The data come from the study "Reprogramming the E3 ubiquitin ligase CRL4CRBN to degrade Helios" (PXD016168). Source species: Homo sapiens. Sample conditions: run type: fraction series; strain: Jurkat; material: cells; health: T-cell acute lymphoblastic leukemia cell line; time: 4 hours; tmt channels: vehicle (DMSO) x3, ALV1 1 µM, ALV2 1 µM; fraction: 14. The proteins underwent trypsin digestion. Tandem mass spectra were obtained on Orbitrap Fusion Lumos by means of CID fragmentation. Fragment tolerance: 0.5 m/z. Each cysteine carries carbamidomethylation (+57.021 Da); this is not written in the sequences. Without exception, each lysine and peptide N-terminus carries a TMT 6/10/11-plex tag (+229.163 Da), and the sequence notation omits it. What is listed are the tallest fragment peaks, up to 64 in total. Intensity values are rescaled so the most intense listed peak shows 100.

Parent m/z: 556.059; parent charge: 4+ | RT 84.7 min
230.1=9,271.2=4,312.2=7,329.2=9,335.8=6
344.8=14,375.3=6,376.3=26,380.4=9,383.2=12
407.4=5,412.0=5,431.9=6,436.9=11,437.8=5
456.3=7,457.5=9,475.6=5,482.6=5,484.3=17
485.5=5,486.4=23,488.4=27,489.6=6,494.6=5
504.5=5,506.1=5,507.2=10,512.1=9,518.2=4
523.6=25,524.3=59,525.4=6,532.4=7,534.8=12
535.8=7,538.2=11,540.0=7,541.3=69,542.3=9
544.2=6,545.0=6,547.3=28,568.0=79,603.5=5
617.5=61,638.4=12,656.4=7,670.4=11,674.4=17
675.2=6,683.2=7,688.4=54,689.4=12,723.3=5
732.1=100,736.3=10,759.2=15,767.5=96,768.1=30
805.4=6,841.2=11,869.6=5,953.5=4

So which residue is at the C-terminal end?
It is arginine (R).

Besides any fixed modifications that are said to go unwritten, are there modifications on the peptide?
No modifications to list.

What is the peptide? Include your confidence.
KLGDVYVNDAFGTAHR
Conf.: 0.99
Competing matches: none close

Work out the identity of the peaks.
271.2: y_5 2+; 312.2: y_2; 344.8: y_6 2+; 380.4: y_7 2+; 383.2: y_3; 436.9: b_4 2+; 484.3: y_4; 486.4: b_5 2+ or y_9-NH3 2+; 494.6: y_9 2+; 524.3: y_5-NH3; 525.4: y_5-NH3 isotope; 541.3: y_5; 542.3: y_5 isotope; 544.2: y_10 2+; 568.0: b_6 2+; 617.5: b_7 2+; 670.4: y_6-H2O; 674.4: b_8 2+; 688.4: y_6; 689.4: y_6 isotope; 732.1: b_9 2+; 767.5: b_10 2+; 841.2: b_11 2+; 869.6: b_12 2+; 953.5: b_5-H2O

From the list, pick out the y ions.
y2, y3, y4, y5, y6, y7, y9 and y10.

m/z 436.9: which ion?
The peak at m/z 436.9 belongs to b_4 2+, i.e. the first 4 residues (KLGD), charge 2+.